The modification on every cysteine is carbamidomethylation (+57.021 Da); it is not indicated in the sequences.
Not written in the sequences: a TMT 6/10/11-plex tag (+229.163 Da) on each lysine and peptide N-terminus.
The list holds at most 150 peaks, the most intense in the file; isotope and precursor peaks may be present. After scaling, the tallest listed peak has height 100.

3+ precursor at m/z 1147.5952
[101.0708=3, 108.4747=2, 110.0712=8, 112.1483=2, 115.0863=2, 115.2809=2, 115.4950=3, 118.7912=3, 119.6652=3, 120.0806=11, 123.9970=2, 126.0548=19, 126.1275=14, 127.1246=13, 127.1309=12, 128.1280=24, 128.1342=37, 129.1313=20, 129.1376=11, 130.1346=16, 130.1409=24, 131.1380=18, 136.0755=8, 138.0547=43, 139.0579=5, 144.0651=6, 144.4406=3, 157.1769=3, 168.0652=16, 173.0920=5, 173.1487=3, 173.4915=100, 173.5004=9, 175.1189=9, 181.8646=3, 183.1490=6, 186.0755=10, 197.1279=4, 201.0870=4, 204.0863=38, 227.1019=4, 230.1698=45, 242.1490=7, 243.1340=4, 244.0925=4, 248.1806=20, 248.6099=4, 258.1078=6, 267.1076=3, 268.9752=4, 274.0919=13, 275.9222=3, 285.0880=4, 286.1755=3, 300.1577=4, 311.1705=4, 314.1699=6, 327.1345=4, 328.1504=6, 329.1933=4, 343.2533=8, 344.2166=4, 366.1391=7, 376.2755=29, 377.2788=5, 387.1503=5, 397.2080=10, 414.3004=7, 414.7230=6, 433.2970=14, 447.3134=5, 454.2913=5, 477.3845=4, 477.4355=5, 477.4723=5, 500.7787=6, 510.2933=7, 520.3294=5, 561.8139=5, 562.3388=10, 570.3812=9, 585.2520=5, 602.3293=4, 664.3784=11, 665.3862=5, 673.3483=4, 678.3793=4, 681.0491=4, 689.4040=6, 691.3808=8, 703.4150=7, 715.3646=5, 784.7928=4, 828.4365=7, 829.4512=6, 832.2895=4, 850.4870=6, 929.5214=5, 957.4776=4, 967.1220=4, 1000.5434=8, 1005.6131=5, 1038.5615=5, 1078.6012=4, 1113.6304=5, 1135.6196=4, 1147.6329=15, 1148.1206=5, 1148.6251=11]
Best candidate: no confident match
Observed mass: 3439.764 Da

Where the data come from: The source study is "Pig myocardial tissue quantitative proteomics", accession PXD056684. Organism of origin: Sus scrofa domesticus. Recorded for this sample: strain: Large White; material: myocardial tissue. The enzyme used for digestion was trypsin. For these measurements the instrument was Orbitrap Fusion and fragmentation was done by HCD.